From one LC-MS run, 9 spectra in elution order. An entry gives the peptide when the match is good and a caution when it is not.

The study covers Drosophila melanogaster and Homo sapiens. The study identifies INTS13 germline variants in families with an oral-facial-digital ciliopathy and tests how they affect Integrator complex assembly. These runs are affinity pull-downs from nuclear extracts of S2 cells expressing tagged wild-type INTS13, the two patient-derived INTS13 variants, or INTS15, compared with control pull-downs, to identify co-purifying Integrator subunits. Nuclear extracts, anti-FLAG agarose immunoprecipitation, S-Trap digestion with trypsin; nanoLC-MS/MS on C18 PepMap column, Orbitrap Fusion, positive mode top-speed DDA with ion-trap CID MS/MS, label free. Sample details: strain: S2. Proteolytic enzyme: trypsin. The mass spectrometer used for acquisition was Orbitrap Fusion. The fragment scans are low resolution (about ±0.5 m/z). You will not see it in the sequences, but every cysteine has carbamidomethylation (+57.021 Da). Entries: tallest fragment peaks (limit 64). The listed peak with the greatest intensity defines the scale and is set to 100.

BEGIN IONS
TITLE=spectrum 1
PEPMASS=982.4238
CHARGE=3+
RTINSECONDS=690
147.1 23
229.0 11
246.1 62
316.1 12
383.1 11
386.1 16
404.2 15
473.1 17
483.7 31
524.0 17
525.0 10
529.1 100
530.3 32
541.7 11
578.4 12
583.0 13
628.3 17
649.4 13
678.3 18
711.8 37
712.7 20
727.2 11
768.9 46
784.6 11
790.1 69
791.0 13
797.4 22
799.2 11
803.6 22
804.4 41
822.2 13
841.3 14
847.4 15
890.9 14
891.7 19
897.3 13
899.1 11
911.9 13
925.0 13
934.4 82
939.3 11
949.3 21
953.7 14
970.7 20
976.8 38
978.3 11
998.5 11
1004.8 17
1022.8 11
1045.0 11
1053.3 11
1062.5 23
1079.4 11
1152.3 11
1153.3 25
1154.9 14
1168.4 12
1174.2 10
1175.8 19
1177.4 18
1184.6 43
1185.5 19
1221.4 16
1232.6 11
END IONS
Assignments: y1 +K at 147.1; y2 +V at 246.1; y5 +PAD at 529.1; y9++ at 483.7; y14++ at 711.8; y17++ +SPS at 847.4; y18++ +S at 890.9; y19++ +S at 934.4; y20++ +Q at 998.5; y23++ +PQM[Oxidation] at 1184.6; y23+++ at 790.1; b9 at 949.3; y10-H2O at 1062.5; b4-NH3 at 386.1; b5-NH3 at 473.1; y5 iso1 at 530.3
Best hit: SSNNSSPQM[Oxidation]QSSSPSPASSNHANDPADVK as its M+1 isotope
Probability: 50%
Runners-up: SSN[Deamidated]NSSPQM[Oxidation]QSSSPSPASSNHANDPADVK 20%; SSNN[Deamidated]SSPQM[Oxidation]QSSSPSPASSNHANDPADVK 20%

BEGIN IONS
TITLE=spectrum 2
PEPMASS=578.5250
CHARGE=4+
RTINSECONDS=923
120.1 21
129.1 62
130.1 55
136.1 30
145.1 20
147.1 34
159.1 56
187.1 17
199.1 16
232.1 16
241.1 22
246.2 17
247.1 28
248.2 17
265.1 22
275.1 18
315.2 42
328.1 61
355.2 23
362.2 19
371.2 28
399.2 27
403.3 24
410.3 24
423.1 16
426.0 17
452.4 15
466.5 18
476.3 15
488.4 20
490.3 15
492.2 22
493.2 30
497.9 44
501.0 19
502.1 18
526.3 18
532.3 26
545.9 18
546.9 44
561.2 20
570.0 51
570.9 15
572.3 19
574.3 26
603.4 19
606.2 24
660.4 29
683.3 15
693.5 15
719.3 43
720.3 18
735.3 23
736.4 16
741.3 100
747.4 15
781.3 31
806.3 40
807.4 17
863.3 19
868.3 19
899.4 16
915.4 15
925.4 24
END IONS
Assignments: y1 +K at 147.1; y3 +HA at 355.2; y4 +H at 492.2; y7 +GGL at 719.3; y8 +S at 806.3; b7++ at 410.3; b9++ +IC at 546.9; b10++ +I at 603.4; b11++ +N at 660.4; b15+++ at 570.0; y1-H2O at 129.1; b8-NH3 at 915.4; parent-H2O++++ at 574.3; immonium W at 159.1; y7 iso1 at 720.3; y8 iso1 at 807.4
Best hit: LN[Deamidated]HNHSDICINWSGGLHHAK
Probability: 45%
Runners-up: LNHN[Deamidated]HSDICINWSGGLHHAK 45%
Same sequence; the site is what is uncertain.

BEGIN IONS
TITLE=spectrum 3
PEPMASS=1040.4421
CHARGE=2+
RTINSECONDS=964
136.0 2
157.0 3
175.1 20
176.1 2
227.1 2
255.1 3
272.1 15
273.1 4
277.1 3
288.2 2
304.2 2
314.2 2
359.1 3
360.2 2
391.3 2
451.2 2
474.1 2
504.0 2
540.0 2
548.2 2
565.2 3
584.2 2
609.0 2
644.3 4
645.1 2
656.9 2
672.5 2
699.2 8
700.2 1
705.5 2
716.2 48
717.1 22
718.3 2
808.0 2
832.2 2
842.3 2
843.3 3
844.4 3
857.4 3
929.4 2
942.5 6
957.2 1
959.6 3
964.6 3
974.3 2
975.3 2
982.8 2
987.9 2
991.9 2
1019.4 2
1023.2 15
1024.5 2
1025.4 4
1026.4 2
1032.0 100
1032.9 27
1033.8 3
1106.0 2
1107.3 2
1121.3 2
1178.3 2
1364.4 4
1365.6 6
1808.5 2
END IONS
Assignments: y1 +R at 175.1; y2 +E at 304.2; y3 +F at 451.2; y4 +N at 565.2; y12 at 1364.4; b2 +RD at 272.1; b3 +S at 359.1; b6 +QNN[Deamidated] at 716.2; b9 +GSN at 974.3; b10 +F at 1121.3; b11 +G at 1178.3; y1-H2O at 157.0; y4-NH3 at 548.2; b2-NH3 at 255.1; b5-NH3 at 584.2; b6-NH3 at 699.2; b8-H2O at 842.3; b8-NH3 at 843.3; immonium Y at 136.0; b6-NH3 iso1 at 700.2; b6 iso1 at 717.1
Best hit: RDSQNN[Deamidated]GSNFGYSSNFER
Probability: 98%
Runners-up: -
Mass error: +0.9 ppm

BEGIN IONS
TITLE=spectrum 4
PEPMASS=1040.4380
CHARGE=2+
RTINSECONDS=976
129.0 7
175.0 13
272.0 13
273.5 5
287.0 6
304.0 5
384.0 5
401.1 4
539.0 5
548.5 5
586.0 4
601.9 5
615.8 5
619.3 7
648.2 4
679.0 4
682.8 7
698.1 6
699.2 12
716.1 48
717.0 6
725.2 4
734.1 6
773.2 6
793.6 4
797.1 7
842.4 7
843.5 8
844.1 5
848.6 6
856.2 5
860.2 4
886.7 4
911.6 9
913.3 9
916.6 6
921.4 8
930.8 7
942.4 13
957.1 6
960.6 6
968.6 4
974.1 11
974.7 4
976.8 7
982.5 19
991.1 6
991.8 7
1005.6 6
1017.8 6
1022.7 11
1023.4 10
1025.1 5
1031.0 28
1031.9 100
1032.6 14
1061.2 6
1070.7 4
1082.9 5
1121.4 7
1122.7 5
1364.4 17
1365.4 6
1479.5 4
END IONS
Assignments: y1 +R at 175.0; y2 +E at 304.0; y12 at 1364.4; y12++ at 682.8; y13 +N[Deamidated] at 1479.5; b2 +RD at 272.0; b6 at 716.1; b7 +G at 773.2; b8 +S at 860.2; b9 +N at 974.1; b10 +F at 1121.4; y2-NH3 at 287.0; b6-H2O at 698.1; b6-NH3 at 699.2; b9-NH3 at 957.1; a1 at 129.0; parent-H2O++ at 1031.0; b6 iso1 at 717.0; y12 iso1 at 1365.4
Best hit: RDSQNN[Deamidated]GSNFGYSSNFER
Probability: 98%
Runners-up: -
Mass error: -3.1 ppm

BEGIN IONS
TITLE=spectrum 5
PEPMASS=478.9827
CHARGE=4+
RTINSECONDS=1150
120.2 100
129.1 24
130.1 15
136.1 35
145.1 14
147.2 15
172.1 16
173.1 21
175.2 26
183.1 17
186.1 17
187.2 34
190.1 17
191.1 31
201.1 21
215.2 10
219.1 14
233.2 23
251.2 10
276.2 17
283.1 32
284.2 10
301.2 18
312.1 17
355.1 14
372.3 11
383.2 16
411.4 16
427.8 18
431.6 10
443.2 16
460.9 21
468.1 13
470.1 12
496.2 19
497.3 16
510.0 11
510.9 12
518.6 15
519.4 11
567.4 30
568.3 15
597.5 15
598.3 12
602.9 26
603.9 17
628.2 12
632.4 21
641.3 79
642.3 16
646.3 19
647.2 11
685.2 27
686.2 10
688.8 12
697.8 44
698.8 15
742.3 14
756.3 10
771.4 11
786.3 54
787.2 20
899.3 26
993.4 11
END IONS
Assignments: y1 +R at 175.2; y2 +H at 312.1; y3 +M at 443.2; y6 +GGA at 628.2; y7 +G at 685.2; y8 +T at 786.3; y10++ +HL at 518.6; y13++ +SGT at 641.3; y14++ +L at 697.8; y15++ +F at 771.4; b2 +N[Deamidated]G at 173.1; b3 +Q at 301.2; b4 +A at 372.3; b6 +FL at 632.4; y4-H2O at 496.2; b3-H2O at 283.1; b4-NH3 at 355.1; a2 at 145.1; y9 or y18++ at 899.3; immonium F at 120.2; y7 iso1 at 686.2; y8 iso1 at 787.2
Best hit: N[Deamidated]GQAFLSGTHLTGGGAMHR
Probability: 80%
Runners-up: NGQ[Deamidated]AFLSGTHLTGGGAMHR 15%
Same sequence; the site is what is uncertain.

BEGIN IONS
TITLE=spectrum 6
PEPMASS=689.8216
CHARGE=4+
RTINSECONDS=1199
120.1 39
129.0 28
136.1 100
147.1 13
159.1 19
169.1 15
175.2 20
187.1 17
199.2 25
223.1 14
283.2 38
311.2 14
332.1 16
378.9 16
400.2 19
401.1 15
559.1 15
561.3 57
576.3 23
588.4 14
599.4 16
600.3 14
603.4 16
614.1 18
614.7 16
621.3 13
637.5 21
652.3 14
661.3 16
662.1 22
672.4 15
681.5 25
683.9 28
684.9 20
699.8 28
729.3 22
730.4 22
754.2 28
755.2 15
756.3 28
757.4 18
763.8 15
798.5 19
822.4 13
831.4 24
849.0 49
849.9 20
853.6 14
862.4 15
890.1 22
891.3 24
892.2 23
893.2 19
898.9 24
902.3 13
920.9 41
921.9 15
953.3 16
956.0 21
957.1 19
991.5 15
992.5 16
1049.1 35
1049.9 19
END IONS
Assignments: y1 +R at 175.2; y3 +PQ at 400.2; y6 +PMK at 756.3; y6++ at 378.9; y15++ at 849.0; y17++ +DV at 956.0; y18++ +A at 991.5; y19++ +N[Deamidated] at 1049.1; b2 +VS at 187.1; b2-H2O at 169.1; b3-H2O at 332.1; a2 at 159.1; immonium F at 120.1; immonium Y at 136.1
Best hit: VSYFYN[Deamidated]ADVGNFHYGAGHPMKPQR
Probability: 80%
Runners-up: VSYFYNADVGN[Deamidated]FHYGAGHPMKPQR 15%
Same sequence; the site is what is uncertain.

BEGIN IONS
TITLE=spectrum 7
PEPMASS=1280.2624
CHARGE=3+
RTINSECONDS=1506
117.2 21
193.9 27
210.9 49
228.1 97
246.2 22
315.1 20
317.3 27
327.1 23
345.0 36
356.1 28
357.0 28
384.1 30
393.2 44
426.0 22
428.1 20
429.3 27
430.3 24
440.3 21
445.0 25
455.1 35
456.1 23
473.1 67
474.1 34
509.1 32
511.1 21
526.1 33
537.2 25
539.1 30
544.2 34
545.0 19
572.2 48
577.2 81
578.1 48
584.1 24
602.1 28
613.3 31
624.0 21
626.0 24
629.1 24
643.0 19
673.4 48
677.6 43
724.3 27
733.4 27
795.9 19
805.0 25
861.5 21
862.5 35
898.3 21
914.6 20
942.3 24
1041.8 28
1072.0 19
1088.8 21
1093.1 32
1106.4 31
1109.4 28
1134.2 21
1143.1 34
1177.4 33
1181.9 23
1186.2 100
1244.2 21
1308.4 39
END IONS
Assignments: y3 +MSR at 393.2; y5 +AI at 577.2; y10 at 1109.4; y11++ +H at 624.0; y15++ at 805.0; y16++ +I at 861.5; y20++ at 1041.8; y23++ +STT at 1186.2; y25++ +EN[Deamidated] at 1308.4; b2 +VQ at 228.1; b3 +S at 315.1; b5 +SA at 473.1; b6 +V at 572.2; b7 +T at 673.4; b4-H2O at 384.1; b5-H2O at 455.1
Best hit: VQSSAVTSSMFVEN[Deamidated]STTSSSVITSSSHTTTNDAIMSR
Probability: 35%
Runners-up: VQSSAVTSSMFVENSTTSSSVITSSSHTTTNDAIMSR as its M+1 isotope 5%

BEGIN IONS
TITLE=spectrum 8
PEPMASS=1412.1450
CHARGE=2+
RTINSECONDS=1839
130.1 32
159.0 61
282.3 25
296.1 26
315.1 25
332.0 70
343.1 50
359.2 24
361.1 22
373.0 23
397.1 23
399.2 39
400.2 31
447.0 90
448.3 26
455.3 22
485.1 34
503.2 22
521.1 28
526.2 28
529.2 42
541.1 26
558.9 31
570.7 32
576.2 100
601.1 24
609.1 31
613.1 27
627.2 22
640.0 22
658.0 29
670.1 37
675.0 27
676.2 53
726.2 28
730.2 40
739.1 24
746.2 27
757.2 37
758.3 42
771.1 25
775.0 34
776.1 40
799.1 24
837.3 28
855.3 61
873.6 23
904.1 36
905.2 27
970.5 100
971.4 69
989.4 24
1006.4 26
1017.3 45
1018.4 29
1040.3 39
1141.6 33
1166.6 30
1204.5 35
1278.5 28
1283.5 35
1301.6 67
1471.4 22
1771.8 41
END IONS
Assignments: y3 +GQK at 332.0; y4 +N[Deamidated] at 447.0; y5 +E at 576.2; y6 +V at 675.0; y7 +T at 776.1; y9 +TE at 1006.4; y11 +PT at 1204.5; y12 +P at 1301.6; y14 +GL at 1471.4; b3 +SSW at 361.1; b6 +ADE at 676.2; b7 +V at 775.0; b8 +E at 904.1; b9 +L at 1017.3; y3-NH3 at 315.1; y16-H2O++ at 837.3; b5-H2O at 529.2; b6-H2O at 658.0; b7-H2O at 757.2; a9 or y9-NH3 at 989.4; immonium W at 159.0; b9 iso1 at 1018.4
Best hit: SSWADEVELDYGGLPPTTETVEN[Deamidated]GQK
Probability: 98%
Runners-up: -
Mass error: -0.6 ppm

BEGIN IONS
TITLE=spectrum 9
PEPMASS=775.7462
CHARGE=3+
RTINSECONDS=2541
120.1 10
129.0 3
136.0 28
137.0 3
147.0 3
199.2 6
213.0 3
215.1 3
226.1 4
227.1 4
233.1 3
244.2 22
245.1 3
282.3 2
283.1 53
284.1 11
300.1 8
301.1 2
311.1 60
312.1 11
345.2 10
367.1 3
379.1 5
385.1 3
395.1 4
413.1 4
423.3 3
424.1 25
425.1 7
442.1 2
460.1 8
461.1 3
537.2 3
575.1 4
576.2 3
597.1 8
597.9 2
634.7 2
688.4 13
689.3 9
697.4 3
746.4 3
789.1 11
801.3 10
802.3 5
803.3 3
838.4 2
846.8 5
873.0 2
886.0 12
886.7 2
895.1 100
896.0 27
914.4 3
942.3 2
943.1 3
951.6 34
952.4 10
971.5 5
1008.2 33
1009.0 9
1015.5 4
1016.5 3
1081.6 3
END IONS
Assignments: y1 +K at 147.0; y2 +P at 244.2; y3 +T at 345.2; y4 +D at 460.1; y5 +D at 575.1; y6 +I at 688.4; y7 +L at 801.3; y8 +L at 914.4; y9 +T at 1015.5; y16++ at 895.1; y17++ +L at 951.6; y18++ +I at 1008.2; b2 +YF at 311.1; b3 +I at 424.1; b4 +L at 537.2; b8 at 971.5; y1-H2O at 129.0; y2-H2O at 226.1; y2-NH3 at 227.1; y16-H2O++ at 886.0; a2 at 283.1; immonium F at 120.1; immonium Y at 136.0; b3 iso1 at 425.1; y4 iso1 at 461.1; y7 iso1 at 802.3; y9 iso1 at 1016.5
Best hit: YFILPDSLPLETLLIDDTPK plus a sodium ion in place of a proton (+21.982 Da), site not determined
Probability: 90%
Runners-up: -